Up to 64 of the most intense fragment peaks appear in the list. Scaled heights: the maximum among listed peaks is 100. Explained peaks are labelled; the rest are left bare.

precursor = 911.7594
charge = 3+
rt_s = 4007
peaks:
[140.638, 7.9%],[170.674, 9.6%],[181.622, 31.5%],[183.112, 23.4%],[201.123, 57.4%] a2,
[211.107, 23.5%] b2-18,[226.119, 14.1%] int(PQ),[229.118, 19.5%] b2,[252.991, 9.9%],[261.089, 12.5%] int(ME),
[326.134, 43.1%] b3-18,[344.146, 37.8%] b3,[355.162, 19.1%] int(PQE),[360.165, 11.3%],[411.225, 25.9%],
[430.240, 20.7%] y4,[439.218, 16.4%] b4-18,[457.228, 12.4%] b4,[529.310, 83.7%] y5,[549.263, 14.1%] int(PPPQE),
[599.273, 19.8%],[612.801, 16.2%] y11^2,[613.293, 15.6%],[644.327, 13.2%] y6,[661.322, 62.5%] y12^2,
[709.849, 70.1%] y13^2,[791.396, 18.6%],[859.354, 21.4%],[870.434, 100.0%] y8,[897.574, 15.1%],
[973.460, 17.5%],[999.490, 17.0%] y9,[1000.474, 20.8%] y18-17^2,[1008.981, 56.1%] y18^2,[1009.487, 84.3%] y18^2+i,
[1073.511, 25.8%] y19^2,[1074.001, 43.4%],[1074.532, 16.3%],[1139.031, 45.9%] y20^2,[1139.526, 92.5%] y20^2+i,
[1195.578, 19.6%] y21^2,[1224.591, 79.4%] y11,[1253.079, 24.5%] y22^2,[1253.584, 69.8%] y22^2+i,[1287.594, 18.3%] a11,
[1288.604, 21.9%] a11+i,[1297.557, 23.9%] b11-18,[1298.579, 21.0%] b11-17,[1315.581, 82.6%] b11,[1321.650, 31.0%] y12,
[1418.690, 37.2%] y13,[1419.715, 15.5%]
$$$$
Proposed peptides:
1. EVDIMEPSREEPPPQEPEDVGPTR [99%]
PTMs: none
Mass error: -1.3 ppm
Explained intensity: 82%
Bond coverage: 13 of 23
Termini: one end was not made by the enzyme

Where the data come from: The specimen is from Arabidopsis thaliana. Sample details: genotype: DCS2 overexpression (YFP tag); treatment: immunoprecipitation bait DCS2 (YFP tag). The peptides result from digestion with trypsin. The fragmentation method was HCD, and the measurements were made on Orbitrap Fusion.